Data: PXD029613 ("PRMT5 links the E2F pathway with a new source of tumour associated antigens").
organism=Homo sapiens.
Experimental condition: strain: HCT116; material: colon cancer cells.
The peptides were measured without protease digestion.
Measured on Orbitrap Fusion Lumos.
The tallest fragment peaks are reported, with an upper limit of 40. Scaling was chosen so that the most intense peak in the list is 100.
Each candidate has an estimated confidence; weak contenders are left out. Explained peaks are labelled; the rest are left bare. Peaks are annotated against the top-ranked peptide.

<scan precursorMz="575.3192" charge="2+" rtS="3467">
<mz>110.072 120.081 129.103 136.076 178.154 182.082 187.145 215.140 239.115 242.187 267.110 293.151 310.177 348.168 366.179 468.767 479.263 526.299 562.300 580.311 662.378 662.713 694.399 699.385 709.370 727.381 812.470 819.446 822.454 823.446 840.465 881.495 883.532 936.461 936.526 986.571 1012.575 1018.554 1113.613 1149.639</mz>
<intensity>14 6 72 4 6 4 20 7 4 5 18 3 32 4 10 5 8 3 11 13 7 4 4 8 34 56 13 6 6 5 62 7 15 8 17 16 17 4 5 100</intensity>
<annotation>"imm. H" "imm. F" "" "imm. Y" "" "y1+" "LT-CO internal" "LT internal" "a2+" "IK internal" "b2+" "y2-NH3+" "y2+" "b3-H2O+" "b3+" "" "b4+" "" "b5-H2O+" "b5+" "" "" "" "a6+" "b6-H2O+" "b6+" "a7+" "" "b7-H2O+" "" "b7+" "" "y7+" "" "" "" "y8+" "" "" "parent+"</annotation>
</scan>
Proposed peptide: HEVLTFIKY
Assignment confidence: high, 99%
Calculated mass: 1148.6230 Da
Protein: Heterogeneous nuclear ribonucleoprotein L-like (HNRNPLL, Q8WVV9)
Residues: 477-485
Measured neutral mass: 1148.624 Da